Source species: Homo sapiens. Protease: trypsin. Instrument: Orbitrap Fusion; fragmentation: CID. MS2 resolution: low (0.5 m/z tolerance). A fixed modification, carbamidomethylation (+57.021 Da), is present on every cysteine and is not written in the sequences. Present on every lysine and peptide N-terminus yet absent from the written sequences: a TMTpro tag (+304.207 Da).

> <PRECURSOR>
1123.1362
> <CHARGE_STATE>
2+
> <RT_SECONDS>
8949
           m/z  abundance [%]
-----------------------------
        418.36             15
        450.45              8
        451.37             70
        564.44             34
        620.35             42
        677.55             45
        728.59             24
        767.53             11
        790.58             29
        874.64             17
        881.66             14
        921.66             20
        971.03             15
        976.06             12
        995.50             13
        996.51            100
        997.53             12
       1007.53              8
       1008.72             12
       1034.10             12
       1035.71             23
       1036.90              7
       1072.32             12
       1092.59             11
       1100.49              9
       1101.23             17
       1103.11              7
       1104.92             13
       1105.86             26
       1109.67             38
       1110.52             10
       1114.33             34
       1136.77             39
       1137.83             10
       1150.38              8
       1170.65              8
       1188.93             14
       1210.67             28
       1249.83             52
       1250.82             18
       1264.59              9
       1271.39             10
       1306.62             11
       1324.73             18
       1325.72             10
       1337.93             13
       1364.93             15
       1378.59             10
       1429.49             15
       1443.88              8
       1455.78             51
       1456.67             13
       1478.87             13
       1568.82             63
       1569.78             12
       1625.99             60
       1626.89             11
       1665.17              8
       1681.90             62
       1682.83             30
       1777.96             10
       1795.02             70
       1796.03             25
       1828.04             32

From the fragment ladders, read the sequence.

The precursor ion (m/z 1123.1362, charge 2+) has a neutral mass of 2244.258 Da.

The y-ion series, read from the C-terminus, with a start of 19.018 (water plus a proton):
y1 451.37: +432.35 = K(+304.21)
y2 564.44: +113.07 = L/I
y3 677.55: +113.11 = L/I
y4 790.58: +113.03 = L/I
y5 921.66: +131.08 = M
y6 1035.71: +114.05 = N
y7 1136.77: +101.06 = T
y8 1249.83: +113.06 = L/I
y9 1364.93: +115.10 = D
y10 1478.87: +113.94 = N
y11 1625.99: +147.12 = F
y13 1828.04: +202.05 = possibly A + M, or D + S, or T + T
Remaining mass between the last y ion and MH+: 417.23 = L/I with the terminal +304.21

The b series goes from the N-terminus, and its starting value is a proton (1.007):
b1 418.36: +417.35 = L/I with the terminal +304.21
b3 620.35: +201.99 = possibly A + M, or D + S, or T + T
b4 767.53: +147.18 = F
b5 881.66: +114.13 = N
b6 996.51: +114.85 = D
b7 1109.67: +113.16 = L/I
b8 1210.67: +101.00 = T
b9 1324.73: +114.06 = N
b10 1455.78: +131.05 = M
b11 1568.82: +113.04 = L/I
b12 1681.90: +113.08 = L/I
b13 1795.02: +113.12 = L/I
Between the last b ion and the whole peptide (MH+ - H2O): 432.23 = K(+304.21)

What the steps support is L<gap 201.99>FNDLTNMLLLK; they leave the rest open. L stands for leucine or isoleucine, which have the same mass.

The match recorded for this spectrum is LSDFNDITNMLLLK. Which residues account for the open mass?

Gap 201.99 -> SD (202.059)
Calculated mass 2244.268 Da; observed 2244.258 Da.

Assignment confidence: high
Peak identities: 418.36: b1, 451.37: y1, 564.44: y2, 620.35: b3, 677.55: y3, 767.53: b4, 790.58: y4, 881.66: b5, 921.66: y5, 996.51: b6, 997.53: b6+i, 1035.71: y6, 1036.90: y6+i, 1092.59: b7-NH3, 1109.67: b7, 1110.52: b7+i, 1114.33: p-H2O²⁺, 1136.77: y7, 1137.83: y7+i, 1210.67: b8, 1249.83: y8, 1250.82: y8+i, 1306.62: b9-H2O, 1324.73: b9, 1325.72: b9+i, 1364.93: y9, 1455.78: b10, 1456.67: b10+i, 1478.87: y10, 1568.82: b11, 1569.78: b11+i, 1625.99: y11, 1626.89: y11+i, 1681.90: b12, 1682.83: b12+i, 1777.96: b13-NH3, 1795.02: b13, 1796.03: b13+i, 1828.04: y13